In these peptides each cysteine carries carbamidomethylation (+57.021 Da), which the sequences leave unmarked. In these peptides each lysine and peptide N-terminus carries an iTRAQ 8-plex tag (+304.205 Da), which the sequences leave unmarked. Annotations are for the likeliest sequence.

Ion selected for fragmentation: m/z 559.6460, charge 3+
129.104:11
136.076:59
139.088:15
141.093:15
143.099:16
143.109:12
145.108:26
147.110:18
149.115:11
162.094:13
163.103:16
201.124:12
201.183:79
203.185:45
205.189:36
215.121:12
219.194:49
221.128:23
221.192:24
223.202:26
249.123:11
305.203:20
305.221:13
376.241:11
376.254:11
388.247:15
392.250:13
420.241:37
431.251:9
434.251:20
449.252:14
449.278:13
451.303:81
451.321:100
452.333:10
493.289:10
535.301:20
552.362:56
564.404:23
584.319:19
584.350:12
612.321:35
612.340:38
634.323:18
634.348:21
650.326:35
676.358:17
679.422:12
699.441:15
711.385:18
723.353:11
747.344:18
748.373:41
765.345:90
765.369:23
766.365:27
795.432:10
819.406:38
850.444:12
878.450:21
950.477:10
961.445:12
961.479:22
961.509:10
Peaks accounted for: Imm-Y = 136.076; a1 = 392.250; b1 = 420.241; y1 = 451.321; y2 = 564.404; b3 = 634.323; b4 = 748.373; b5 = 819.406
Possible peptides: {"DVDNAYMIK": 0.90}
Formula: C60[13C]14H121N17[15N]2O22S; Explained intensity: 21%; Cleavages seen: 6 of 8; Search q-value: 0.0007; From protein: Keratin, type II cytoskeletal 2 epidermal (KRT2, P35908); Location: 288-296; Organism: Homo sapiens; Observed mass: 1675.916 Da; Order taken from the database: V2-D3, Y6-M7

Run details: The specimen is from Felis catus. Sample conditions: time: 7 days post-infection. The enzyme used for digestion was trypsin. Which instrument? TripleTOF 5600.